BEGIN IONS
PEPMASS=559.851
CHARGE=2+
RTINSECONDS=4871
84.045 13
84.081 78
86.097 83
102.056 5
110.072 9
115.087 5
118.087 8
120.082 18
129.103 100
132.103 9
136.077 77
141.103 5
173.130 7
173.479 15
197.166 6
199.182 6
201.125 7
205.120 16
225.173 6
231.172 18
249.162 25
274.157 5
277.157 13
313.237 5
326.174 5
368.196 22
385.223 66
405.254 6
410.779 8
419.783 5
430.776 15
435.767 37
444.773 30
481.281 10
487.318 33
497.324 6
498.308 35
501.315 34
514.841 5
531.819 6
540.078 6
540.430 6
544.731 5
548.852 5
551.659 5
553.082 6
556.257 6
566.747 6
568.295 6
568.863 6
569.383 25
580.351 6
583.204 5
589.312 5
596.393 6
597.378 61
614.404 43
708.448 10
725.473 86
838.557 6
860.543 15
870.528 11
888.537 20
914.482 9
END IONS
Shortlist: {"RLDIVKYLV": "high"}
Share of listed intensity explained: 63%
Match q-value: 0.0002
Protein match: Protein fem-1 homolog B (FEM1B, Q9UK73)
Location: 133-141
Species: Homo sapiens
Observed mass: 1117.687 Da
Ions assigned: 84.081 -> imm K-NH3 | 86.097 -> imm L/I | 118.087 -> y1 | 136.077 -> imm Y | 231.172 -> y2 | 249.162 -> int. YL-CO | 277.157 -> int. YL | 368.196 -> b3-NH3 | 385.223 -> b3 | 405.254 -> int. KYL | 435.767 -> b7-H2O 2+ | 444.773 -> b7 2+ | 481.281 -> b4-NH3 | 498.308 -> b4 | 501.315 -> b8 2+ | 569.383 -> a5 | 580.351 -> b5-NH3 | 597.378 -> b5 | 708.448 -> b6-NH3 | 725.473 -> b6 | 860.543 -> a7 | 870.528 -> b7-H2O | 888.537 -> b7

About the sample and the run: Sample organism: Homo sapiens. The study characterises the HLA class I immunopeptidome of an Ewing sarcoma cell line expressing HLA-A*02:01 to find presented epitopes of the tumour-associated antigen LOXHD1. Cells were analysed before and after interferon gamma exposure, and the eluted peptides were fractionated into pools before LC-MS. The sample: run type: fraction series; strain: SK-N-MC expressing HLA-A*02:01; material: cells; health: Ewing sarcoma; treatment: interferon gamma; dose: 100 IU/mL; time: 24 h; extract: HLA class I peptides (bb7.2 immunoprecipitation); fraction: 3. Digestion: none; peptides measured without protease treatment. Spectra were recorded on Orbitrap Fusion using HCD fragmentation.